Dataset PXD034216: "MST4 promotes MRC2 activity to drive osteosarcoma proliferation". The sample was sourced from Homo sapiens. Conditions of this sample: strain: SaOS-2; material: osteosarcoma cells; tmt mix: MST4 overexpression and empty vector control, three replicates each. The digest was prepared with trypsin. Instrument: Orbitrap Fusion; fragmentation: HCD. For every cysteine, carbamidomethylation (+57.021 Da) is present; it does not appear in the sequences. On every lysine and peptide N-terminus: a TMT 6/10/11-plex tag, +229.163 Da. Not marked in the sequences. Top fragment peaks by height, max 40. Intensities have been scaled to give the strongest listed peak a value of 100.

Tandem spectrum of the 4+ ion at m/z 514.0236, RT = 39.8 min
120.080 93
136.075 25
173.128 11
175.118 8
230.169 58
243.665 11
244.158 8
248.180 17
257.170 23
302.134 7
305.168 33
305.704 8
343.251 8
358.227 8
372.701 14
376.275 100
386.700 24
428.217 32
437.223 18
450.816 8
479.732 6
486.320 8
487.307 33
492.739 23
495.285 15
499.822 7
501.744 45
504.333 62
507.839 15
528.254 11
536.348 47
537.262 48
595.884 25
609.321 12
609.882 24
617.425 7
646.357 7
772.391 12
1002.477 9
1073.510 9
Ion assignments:
| m/z | ion |
|---|---|
| 376.275 | y1 |
| 504.333 | y2 |
| 358.227 | b1 |
| 495.285 | b2 |
| 305.168 | b3^2 |
| 772.391 | b4 |
| 386.700 | b4^2 |
| 437.223 | b5^2 |
| 1002.477 | b6 |
| 501.744 | b6^2 |
| 1073.510 | b7 |
| 537.262 | b7^2 |
| 486.320 | y2-H2O |
| 487.307 | y2-NH3 |
| 244.158 | y2-NH3^2 |
| 428.217 | b5-H2O^2 |
| 492.739 | b6-H2O^2 |
| 528.254 | b7-H2O^2 |
| 302.134 | int(TEA) |
| 120.080 | imm F |
| 136.075 | imm Y |
| 230.169 | intact tag |
First choice: QHNYTEAFESLQK
Chance of being right: 99%
Chemical formula: C86[13C]8H143N21[15N]2O28
Theoretical neutral mass: 2052.0682 Da
Protein's organism: Homo sapiens